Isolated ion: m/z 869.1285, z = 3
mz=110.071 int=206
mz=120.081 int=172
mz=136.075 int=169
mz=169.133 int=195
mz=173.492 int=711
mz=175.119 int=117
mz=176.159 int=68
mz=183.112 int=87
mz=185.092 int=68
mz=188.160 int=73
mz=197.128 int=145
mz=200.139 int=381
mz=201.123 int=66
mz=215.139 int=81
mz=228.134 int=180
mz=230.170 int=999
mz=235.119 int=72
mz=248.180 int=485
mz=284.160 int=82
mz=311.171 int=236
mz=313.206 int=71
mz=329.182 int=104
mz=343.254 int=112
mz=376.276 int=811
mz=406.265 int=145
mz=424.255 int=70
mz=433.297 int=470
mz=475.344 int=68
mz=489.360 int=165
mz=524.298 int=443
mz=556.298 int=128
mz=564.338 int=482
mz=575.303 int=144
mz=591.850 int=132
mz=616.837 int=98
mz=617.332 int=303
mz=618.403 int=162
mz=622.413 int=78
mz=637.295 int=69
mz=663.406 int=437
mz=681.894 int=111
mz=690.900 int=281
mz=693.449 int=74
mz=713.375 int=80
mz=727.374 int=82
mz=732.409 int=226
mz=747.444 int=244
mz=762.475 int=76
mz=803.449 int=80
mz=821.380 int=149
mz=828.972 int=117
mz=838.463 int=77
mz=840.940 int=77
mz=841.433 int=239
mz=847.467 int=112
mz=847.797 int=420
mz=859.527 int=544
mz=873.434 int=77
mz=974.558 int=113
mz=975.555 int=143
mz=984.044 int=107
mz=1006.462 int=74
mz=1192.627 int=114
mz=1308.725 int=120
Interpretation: [+229.1629]-M[+15.9949]FDK[+229.1629]N[+0.9840]ADGYIDLEELK[+229.1629] (98%)
Modified residues: a TMT 6/10/11-plex tag on the N-terminus, oxidation on M1, a TMT 6/10/11-plex tag on K4, deamidation on N5 and a TMT 6/10/11-plex tag on K16; Theoretical neutral mass: 2604.3602 Da; Error: +1.3 ppm; Cleavages seen: 9 of 15; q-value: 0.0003; Taxon: Sus scrofa; Observed mass: 2604.364 Da
Annotation: 120.081 imm(F), 136.075 imm(Y), 230.170 tag ion, 376.276 y1, 489.360 y2, 556.298 b5++, 575.303 b3-CH4SO, 618.403 y3, 747.444 y4, 847.797 precursor-CH4SO+++, 873.434 b11++, 975.555 y6, 984.044 y13++, 1308.725 y9

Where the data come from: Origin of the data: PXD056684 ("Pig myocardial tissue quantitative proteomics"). This one is from Sus scrofa domesticus. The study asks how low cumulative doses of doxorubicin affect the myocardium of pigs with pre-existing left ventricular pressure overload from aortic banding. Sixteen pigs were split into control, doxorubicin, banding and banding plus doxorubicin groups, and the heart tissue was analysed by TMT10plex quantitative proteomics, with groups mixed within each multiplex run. Recorded for this sample: strain: Large White; material: myocardial tissue. Protease for the digest: trypsin. The peptide ions were fragmented by HCD; the mass spectrometer was Orbitrap Fusion.